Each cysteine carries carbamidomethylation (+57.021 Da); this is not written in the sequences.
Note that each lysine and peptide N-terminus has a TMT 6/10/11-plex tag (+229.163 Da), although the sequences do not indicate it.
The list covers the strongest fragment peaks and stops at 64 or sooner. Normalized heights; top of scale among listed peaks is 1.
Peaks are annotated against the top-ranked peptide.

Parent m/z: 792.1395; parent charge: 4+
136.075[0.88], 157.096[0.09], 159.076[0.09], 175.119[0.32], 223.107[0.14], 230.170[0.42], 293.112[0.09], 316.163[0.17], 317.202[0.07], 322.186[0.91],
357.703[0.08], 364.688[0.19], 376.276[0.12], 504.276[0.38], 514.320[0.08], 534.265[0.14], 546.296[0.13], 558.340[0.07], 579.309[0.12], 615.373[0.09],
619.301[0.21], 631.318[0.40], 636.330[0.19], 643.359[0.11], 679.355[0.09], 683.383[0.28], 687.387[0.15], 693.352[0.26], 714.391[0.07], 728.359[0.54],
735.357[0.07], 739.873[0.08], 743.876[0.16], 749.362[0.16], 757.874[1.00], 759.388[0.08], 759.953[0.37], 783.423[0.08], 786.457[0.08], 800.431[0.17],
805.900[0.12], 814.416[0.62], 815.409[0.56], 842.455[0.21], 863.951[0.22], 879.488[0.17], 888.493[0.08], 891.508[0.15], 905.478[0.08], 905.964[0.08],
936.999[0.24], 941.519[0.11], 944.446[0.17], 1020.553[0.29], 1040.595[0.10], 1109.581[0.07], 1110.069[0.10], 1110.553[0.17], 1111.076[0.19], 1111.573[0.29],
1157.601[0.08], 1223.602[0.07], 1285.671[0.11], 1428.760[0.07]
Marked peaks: 175.119 [y1], 322.186 [y2], 534.265 [y4], 631.318 [y5], 316.163 [y5²⁺], 364.688 [y6²⁺], 815.409 [y7], 944.446 [y8], 514.320 [b3], 891.508 [b6], 1020.553 [b7], 1157.601 [b8], 579.309 [b8²⁺], 636.330 [b9²⁺], 693.352 [b10²⁺], 757.874 [b11²⁺], 814.416 [b12²⁺], 863.951 [b13²⁺], 749.362 [b11-NH3²⁺], 805.900 [b12-NH3²⁺], 905.964 [b14-NH3²⁺], 159.076 [int. TG], 293.112 [int. YE], 136.075 [imm(Y)], 230.170 [whole tag]
Suggested sequence: GQVTLYEHNNELVTGSSYESPPPDFR [almost certain]
Mods: only the fixed ones
Calculated monoisotopic mass: 3164.5254 Da
Error: +1.1 ppm
Cleavages seen: 16 of 25
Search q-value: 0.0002
Species: Homo sapiens
Measured neutral mass: 3164.529 Da
Order not shown by the fragments: G1-V3, T4-Y6, T14-Y18, P23-D24

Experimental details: Source species: Homo sapiens. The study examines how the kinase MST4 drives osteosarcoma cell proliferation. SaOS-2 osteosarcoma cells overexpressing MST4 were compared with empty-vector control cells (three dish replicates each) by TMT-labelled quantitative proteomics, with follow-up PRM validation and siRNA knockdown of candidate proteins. The sample: strain: SaOS-2; material: osteosarcoma cells; tmt mix: MST4 overexpression and empty vector control, three replicates each. The digesting enzyme was trypsin. Recorded with HCD fragmentation (instrument: Orbitrap Fusion).